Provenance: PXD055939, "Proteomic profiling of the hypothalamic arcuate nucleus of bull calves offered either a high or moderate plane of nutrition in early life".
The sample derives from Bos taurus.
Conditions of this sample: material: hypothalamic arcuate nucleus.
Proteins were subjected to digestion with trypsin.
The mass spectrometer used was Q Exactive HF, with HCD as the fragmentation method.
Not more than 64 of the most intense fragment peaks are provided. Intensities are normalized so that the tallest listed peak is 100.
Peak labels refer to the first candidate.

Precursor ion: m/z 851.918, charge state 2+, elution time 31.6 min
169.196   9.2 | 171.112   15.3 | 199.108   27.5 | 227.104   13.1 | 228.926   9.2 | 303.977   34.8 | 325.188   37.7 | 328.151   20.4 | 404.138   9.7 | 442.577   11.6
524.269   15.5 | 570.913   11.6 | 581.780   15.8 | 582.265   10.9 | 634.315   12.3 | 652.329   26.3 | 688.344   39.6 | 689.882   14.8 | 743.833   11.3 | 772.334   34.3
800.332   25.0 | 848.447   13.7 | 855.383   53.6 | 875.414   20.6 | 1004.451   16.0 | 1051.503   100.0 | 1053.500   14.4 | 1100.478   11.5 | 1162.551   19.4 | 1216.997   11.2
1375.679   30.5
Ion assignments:
171.112 a2
199.108 b2
227.104 internal PE
325.188 internal PVQ
328.151 b3
524.269 b5
634.315 b6-H2O
652.329 b6
688.344 y12++
848.447 b8
855.383 y7
1051.503 y9
1375.679 y12
Putative IDs:
* TPEPVQPVPEEESHK - very likely, 90%
Modified residues: none
Elemental formula: C74H115N19O27
Calculated monoisotopic mass: 1701.8210 Da
Explained intensity: 58%
Bond coverage: 5 of 14
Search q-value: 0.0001
Species: Bos taurus
Measured neutral mass: 1701.821 Da
Stretches of unproven order: T1-P2, P4-V5, P7-V8, P9-K15